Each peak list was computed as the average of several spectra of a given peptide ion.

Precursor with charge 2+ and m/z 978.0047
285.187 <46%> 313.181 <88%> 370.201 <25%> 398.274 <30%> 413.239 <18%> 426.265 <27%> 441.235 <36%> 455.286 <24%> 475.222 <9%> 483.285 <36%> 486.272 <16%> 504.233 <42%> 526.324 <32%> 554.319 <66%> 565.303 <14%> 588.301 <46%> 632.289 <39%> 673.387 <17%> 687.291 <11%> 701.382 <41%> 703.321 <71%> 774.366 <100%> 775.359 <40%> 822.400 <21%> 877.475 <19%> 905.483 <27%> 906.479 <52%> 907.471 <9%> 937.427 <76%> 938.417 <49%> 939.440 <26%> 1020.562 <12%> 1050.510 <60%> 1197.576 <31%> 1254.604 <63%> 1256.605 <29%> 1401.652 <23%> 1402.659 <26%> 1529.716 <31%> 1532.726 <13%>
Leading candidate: AGAIIGAFGFLYAAQNQDK (prob. 99%)
Mods: none; Elemental formula: C90H135N23O26; Explained intensity: 77%
Annotated peaks:
y4: 504.233
y5: 632.289
y6: 703.321
y7: 774.366
y8: 937.427
y9: 1050.510
y10: 1197.576
y11: 1254.604
y12: 1401.652
y14: 1529.716
b4: 313.181
b5: 426.265
b6: 483.285
b7: 554.319
b8: 701.382
b10: 905.483
a4: 285.187
a5: 398.274
a6: 455.286
a7: 526.324
a8: 673.387
a10: 877.475
y7+i: 775.359
y8+i: 938.417
y12+i: 1402.659

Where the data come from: Source species: Zea mays. Fragmentation | CID.